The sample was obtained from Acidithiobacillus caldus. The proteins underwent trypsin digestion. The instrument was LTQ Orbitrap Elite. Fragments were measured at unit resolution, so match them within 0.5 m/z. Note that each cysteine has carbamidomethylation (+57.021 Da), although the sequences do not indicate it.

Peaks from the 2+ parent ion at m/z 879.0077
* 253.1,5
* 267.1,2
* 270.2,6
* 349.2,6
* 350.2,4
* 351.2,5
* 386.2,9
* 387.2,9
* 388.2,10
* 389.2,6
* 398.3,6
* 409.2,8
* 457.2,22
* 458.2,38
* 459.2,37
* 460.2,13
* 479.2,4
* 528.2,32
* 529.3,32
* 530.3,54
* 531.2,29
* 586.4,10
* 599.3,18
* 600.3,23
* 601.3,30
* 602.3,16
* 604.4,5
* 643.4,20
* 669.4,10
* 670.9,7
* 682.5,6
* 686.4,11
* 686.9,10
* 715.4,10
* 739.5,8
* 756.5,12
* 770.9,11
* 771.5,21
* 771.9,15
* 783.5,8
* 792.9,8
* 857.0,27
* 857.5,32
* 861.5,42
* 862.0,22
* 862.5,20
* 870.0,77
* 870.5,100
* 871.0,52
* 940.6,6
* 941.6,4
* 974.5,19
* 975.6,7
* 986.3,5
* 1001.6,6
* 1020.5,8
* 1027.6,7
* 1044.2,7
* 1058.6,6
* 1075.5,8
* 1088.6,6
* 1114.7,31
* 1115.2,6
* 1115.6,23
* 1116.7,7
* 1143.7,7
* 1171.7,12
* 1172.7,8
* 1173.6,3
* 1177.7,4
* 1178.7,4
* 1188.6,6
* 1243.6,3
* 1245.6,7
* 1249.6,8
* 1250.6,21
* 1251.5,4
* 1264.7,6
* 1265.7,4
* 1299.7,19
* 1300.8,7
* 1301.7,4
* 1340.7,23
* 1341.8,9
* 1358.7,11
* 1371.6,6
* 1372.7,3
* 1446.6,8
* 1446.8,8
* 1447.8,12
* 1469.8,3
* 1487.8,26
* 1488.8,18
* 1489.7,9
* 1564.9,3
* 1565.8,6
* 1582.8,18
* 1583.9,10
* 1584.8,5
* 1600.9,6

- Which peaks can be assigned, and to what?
  253.1 b2-NH3; 270.2 b2; 458.2 y4; 530.3 b10++; 586.4 y5; 643.4 b5; 670.9 y13++; 682.5 y6-NH3; 739.5 y7-NH3; 756.5 y7; 870.0 precursor-H2O++; 940.6 y9; 941.6 y9 isotope; 1001.6 b9; 1027.6 y10; 1058.6 b10; 1114.7 y11; 1143.7 a11; 1171.7 b11; 1172.7 b11 isotope; 1299.7 b12; 1300.8 b12 isotope; 1340.7 y13; 1341.8 y13 isotope; 1469.8 y14-H2O; 1487.8 y14; 1488.8 y14 isotope; 1564.9 b15-H2O; 1565.8 b15-NH3; 1582.8 b15; 1583.9 b15 isotope

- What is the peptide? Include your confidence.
    IRFPESSAIGIKPVSR [confident]

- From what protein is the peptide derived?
  Isocitrate dehydrogenase [NADP] (BAE27_13935, A0A1E7YJJ6), residues 181 to 196; the same sequence is also encoded elsewhere (other genes: 1).

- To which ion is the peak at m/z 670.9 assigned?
  The signal at m/z 670.9 corresponds to y13++, namely the last 13 residues (PESSAIGIKPVSR), charge 2+.

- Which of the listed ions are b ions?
  b2, b5, b9, b10, b11, b12 and b15.